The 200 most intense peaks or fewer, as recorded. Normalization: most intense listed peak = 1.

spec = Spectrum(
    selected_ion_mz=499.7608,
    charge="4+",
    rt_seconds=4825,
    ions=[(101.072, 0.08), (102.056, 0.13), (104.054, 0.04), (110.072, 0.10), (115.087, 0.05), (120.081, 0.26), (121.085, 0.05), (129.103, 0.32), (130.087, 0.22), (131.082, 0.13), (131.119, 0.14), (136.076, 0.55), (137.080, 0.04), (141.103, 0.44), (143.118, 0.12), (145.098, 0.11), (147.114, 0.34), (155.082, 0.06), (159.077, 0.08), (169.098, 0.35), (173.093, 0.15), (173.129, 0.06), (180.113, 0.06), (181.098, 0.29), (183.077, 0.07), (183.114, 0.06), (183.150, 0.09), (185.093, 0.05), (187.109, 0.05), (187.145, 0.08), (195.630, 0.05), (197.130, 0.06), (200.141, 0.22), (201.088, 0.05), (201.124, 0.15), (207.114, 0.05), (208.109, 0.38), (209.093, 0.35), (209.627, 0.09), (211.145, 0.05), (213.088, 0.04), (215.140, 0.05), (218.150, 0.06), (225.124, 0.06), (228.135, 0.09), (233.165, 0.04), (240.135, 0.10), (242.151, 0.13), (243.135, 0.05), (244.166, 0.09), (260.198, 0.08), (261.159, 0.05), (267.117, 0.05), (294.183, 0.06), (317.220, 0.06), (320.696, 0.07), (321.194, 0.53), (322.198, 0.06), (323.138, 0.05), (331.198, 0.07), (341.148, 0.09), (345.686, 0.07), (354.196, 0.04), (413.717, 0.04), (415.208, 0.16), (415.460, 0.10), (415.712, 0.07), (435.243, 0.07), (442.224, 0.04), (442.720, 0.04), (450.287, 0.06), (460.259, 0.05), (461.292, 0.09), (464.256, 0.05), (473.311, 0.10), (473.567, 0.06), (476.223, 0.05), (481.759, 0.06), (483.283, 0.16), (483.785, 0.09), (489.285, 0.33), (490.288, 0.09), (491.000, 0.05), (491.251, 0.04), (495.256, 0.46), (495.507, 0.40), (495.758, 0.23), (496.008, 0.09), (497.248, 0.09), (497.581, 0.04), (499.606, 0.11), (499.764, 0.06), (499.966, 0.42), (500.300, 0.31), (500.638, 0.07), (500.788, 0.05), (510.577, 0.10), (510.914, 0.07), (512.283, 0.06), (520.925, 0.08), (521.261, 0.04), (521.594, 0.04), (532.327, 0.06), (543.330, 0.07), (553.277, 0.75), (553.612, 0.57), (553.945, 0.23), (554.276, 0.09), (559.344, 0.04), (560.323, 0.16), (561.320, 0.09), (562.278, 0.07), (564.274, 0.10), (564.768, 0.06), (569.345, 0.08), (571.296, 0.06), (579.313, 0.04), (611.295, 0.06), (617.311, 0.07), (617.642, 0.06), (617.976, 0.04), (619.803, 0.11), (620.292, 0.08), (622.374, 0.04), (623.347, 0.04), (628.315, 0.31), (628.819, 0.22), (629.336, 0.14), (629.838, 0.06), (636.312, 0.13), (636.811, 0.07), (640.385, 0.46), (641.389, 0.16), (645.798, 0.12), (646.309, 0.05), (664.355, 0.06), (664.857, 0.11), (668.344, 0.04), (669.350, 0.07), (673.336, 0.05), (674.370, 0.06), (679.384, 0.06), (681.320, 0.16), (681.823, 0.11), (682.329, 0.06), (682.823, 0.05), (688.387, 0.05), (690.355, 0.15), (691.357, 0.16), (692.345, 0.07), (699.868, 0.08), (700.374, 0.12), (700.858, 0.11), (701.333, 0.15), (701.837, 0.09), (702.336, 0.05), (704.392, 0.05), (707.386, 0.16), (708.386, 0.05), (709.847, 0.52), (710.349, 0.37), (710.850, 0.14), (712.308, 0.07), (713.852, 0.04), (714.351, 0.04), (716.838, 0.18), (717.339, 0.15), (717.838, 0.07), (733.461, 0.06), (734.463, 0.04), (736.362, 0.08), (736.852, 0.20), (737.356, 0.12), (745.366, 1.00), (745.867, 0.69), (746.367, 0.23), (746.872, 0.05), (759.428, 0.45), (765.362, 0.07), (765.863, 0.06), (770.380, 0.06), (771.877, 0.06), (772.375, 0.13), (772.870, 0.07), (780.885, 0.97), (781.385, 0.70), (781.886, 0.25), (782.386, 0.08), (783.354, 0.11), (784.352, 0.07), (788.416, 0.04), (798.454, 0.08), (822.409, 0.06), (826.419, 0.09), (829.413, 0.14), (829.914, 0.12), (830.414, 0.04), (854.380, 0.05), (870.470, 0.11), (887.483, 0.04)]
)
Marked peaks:
| m/z | ion |
|---|---|
| 147.11 | y1 |
| 294.18 | y2 |
| 450.29 | y3 |
| 707.39 | y5 |
| 354.20 | y5^2+ |
| 822.41 | y6 |
| 571.30 | y8^2+ |
| 628.32 | y9^2+ |
| 709.85 | y10^2+ |
| 473.57 | y10^3+ |
| 745.37 | y11^2+ |
| 497.25 | y11^3+ |
| 780.89 | y12^2+ |
| 520.93 | y12^3+ |
| 829.41 | y13^2+ |
| 553.28 | y13^3+ |
| 415.21 | y13^4+ |
| 617.31 | b15^3+ |
| 129.10 | y1-H2O |
| 130.09 | y1-NH3 |
| 561.32 | y4-H2O |
| 690.36 | y5-NH3 |
| 345.69 | y5-NH3^2+ |
| 619.80 | y9-NH3^2+ |
| 701.33 | y10-NH3^2+ |
| 736.36 | y11-H2O^2+ |
| 736.85 | y11-NH3^2+ |
| 771.88 | y12-H2O^2+ |
| 772.38 | y12-NH3^2+ |
| 208.11 | b2-H2O |
| 209.09 | b2-NH3 |
| 321.19 | b3-H2O |
| 489.29 | b5-H2O |
| 560.32 | b6-H2O |
| 636.31 | b11-H2O^2+ |
| 765.36 | b13-NH3^2+ |
| 101.07 | a1 |
| 495.26 | p-H2O^4+ |
| 495.51 | p-NH3^4+ |
| 141.10 | int PA-CO |
| 169.10 | int PA |
| 183.15 | int PI-CO |
| 211.15 | int PI |
| 240.14 | int PAA |
| 102.06 | imm(E) |
| 120.08 | imm(F) |
| 136.08 | imm(Y) |
| 121.09 | imm(F) iso1 |
| 137.08 | imm(Y) iso1 |
| 322.20 | b3-H2O iso1 |
| 415.46 | y13^4+ iso1 |
| 415.71 | y13^4+ iso2 |
| 490.29 | b5-H2O iso1 |
| 495.76 | p-NH3^4+ iso1 |
| 496.01 | p-NH3^4+ iso2 |
| 497.58 | y11^3+ iso1 |
| 521.26 | y12^3+ iso1 |
| 521.59 | y12^3+ iso2 |
| 553.61 | y13^3+ iso1 |
| 553.95 | y13^3+ iso2 |
| 554.28 | y13^3+ iso3 |
| 617.64 | b15^3+ iso1 |
| 617.98 | b15^3+ iso2 |
| 628.82 | y9^2+ iso1 |
| 636.81 | b11-H2O^2+ iso1 |
| 701.84 | y10-NH3^2+ iso1 |
| 702.34 | y10-NH3^2+ iso2 |
| 708.39 | y5 iso1 |
| 710.35 | y10^2+ iso1 |
| 710.85 | y10^2+ iso2 |
| 737.36 | y11-NH3^2+ iso1 |
| 745.87 | y11^2+ iso1 |
| 746.37 | y11^2+ iso2 |
| 746.87 | y11^2+ iso3 |
| 765.86 | b13-NH3^2+ iso1 |
| 772.87 | y12-NH3^2+ iso1 |
| 781.39 | y12^2+ iso1 |
| 781.89 | y12^2+ iso2 |
| 782.39 | y12^2+ iso3 |
| 829.91 | y13^2+ iso1 |
| 830.41 | y13^2+ iso2 |
Peptide: QPIPAAYNRYDQERFK
Match confidence: 0.99
Other possibilities: none in contention
Modified residues: none
Molecular formula: C90H134N26O26
Theoretical neutral mass: 1994.9963 Da
Share of listed intensity explained: 61%
Bonds covered: 11 of 15
Protein match: Parafibromin (CDC73, Q6P1J9)
Residues whose order the peaks leave open: Q1-I3, R9-Y10, Q12-E13

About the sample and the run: In terms of species, the sample is from Homo sapiens. Experimental condition: method: Q Exactive, LC-MS/MS. Enzyme used for proteolysis: trypsin. Tandem mass spectra were obtained by HCD.